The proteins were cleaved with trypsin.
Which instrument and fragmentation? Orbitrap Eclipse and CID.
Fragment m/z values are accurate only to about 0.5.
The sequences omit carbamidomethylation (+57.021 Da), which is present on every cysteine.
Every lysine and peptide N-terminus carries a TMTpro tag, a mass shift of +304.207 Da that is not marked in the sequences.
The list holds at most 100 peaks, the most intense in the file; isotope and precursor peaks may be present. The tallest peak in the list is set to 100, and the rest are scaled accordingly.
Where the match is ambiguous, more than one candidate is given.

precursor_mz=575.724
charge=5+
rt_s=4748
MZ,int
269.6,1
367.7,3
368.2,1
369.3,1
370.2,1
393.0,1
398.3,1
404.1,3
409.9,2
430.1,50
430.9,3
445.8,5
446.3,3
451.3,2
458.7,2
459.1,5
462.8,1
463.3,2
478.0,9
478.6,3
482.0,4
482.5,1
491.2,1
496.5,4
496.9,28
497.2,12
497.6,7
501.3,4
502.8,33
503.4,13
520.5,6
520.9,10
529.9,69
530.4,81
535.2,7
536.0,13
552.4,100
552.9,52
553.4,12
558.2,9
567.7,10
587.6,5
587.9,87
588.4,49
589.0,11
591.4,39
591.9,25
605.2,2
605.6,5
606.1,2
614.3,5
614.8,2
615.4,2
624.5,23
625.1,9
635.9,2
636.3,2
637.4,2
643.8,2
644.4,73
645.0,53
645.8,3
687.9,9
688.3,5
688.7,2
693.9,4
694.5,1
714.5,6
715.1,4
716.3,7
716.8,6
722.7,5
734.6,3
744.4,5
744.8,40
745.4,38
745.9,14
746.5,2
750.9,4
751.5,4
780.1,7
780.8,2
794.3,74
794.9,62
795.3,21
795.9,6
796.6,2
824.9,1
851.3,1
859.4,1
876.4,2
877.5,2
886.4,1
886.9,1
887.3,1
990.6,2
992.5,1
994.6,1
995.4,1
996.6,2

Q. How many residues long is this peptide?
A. Length: 22 residues.

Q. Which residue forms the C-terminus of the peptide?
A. It is lysine (K).

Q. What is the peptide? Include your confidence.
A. AHACDPLSAFGGVIAVNRPVSK
Confidence: confident, 99%

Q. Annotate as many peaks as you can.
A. 430.1 -> b5^2, 451.3 -> y1, 552.4 -> y7^2, 587.9 -> y8^2, 644.4 -> y9^2, 687.9 -> b10^2, 722.7 -> y11^2, 734.6 -> y4, 744.4 -> b4, 744.8 -> b12^2, 794.3 -> b13^2

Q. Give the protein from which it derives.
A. Bifunctional purine biosynthesis protein PurH (purH, A0A291QEP5), residues 300 to 321.

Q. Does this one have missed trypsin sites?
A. No.

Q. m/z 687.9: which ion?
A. m/z 687.9 is b10^2: the first 10 residues (AHACDPLSAF), charge 2+.

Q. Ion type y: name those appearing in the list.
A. y1, y4, y7, y8, y9 and y11.